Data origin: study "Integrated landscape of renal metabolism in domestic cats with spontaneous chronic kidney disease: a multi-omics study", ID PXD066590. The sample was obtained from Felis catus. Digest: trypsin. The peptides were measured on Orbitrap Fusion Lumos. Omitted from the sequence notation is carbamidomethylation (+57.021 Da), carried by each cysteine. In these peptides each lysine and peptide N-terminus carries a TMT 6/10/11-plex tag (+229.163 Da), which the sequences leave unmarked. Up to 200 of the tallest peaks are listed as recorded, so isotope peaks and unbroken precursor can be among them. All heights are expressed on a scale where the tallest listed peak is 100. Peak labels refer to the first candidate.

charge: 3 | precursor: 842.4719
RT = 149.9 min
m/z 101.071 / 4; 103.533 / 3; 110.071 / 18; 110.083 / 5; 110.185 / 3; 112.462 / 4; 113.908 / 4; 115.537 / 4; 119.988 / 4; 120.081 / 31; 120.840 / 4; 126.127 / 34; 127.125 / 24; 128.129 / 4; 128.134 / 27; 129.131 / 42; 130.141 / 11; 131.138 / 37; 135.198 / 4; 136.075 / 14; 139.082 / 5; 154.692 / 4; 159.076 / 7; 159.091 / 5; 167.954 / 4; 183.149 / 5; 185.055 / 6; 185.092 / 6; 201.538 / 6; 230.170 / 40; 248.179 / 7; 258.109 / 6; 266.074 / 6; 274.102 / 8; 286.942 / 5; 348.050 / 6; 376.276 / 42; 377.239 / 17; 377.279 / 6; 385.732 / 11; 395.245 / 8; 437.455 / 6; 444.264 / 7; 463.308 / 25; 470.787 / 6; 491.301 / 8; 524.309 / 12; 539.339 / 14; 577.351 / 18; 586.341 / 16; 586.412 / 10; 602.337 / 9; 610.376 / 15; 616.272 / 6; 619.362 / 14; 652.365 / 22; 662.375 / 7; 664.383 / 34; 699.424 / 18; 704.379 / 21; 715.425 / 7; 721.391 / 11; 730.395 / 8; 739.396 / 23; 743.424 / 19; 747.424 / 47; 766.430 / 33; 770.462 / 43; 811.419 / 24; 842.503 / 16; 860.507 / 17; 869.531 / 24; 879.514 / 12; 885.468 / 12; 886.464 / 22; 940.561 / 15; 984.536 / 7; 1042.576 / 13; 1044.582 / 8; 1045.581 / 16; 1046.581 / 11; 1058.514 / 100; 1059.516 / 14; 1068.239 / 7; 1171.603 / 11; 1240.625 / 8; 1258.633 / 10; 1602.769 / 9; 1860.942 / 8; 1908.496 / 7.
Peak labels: b5 at 770.462 | y1 at 376.276 | reporter ion at 129.131 | intact tag at 230.170 | reporter ion at 131.138 | reporter ion at 126.127 | y4 at 766.430 | Imm-F at 120.081 | reporter ion at 128.134 | reporter ion at 127.125 | b6 at 869.531 | b4 at 699.424 | b3 at 586.341 | b7 at 940.561 | Imm-Y at 136.075 | y3 at 619.362 | y6 at 1042.576 | y5 at 879.514 | reporter ion at 130.141 | y3-NH3 at 602.337 | y2 at 491.301 | y1 M+1 at 377.279 | reporter ion at 128.129 | Imm-Q at 101.071
Proposed sequence: ENIIAVATTNNLYIFQDK
ID confidence: 0.99
PTMs: only the fixed ones
Elemental formula: C109[13C]8H187N25[15N]2O34
Mass error: -0.2 ppm
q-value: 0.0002
Protein's organism: Felis catus
Neutral mass: 2524.394 Da
Likely also present: FFQSFGDLSSADAIM(ox)SNSK [z=3] - y2 at 463.308 | b2 at 524.309 | y3 at 577.351 | b3 at 652.365 | y4 at 664.383 | b4 at 739.396 | y5 at 811.419 | b5 at 886.464 | b7 at 1058.514 | b8 at 1171.603 | b9 at 1258.633 | b13 at 1602.769